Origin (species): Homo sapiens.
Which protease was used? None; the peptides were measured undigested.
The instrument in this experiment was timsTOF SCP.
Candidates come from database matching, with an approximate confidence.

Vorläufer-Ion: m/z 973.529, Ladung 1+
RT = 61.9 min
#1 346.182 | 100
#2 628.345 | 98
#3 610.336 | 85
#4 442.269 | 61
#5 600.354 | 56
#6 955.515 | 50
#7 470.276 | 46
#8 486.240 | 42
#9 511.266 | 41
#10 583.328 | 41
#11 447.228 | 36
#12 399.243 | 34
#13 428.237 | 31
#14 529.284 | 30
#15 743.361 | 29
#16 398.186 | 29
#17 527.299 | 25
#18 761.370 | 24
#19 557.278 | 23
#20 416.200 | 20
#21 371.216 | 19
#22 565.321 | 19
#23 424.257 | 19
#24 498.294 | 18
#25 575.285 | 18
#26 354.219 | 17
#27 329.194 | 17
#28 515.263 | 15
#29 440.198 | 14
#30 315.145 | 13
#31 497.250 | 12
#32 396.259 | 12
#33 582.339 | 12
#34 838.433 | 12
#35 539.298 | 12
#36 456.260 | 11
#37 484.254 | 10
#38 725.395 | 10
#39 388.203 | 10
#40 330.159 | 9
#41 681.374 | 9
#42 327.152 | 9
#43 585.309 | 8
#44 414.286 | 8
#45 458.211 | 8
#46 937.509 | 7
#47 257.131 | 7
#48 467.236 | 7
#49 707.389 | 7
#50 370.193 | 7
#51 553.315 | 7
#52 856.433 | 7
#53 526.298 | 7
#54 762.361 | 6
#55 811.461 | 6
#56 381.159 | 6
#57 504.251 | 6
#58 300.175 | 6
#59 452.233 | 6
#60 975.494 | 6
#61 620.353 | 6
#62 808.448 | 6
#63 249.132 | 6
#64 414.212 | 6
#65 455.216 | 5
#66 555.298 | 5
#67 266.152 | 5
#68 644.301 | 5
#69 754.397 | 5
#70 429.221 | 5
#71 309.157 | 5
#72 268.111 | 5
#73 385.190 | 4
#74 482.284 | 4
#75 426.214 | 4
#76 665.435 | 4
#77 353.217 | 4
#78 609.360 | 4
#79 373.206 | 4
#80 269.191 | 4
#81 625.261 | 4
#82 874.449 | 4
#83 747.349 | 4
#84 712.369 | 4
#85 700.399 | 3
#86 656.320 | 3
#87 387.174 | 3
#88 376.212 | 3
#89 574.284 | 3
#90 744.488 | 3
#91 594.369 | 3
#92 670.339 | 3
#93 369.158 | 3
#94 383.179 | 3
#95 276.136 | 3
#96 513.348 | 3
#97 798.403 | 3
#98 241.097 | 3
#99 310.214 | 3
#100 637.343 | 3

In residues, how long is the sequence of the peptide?
A total of 9 residues.

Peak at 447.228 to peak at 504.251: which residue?
The difference is 57.023, which corresponds to glycine (G), residue mass 57.021.

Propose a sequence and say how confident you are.
  VLWAGTPMV, 99%

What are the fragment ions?
249.132 y2, 300.175 internal LW, 315.145 internal WAG, 346.182 y3, 387.174 internal GTPM, 399.243 b3, 416.200 internal WAGT, 428.237 internal LWAG, 429.221 y4-18, 447.228 y4, 470.276 b4, 486.240 y5-18, 504.251 y5, 527.299 b5, 557.278 y6-18, 575.285 y6, 600.354 a6, 610.336 b6-18, 628.345 b6, 707.389 b7-18, 725.395 b7, 743.361 y7-18, 761.370 y7, 762.361 y7+i, 838.433 b8-18, 856.433 b8, 874.449 y8, 955.515 prec-18

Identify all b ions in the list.
b3, b4, b5, b6, b7 and b8.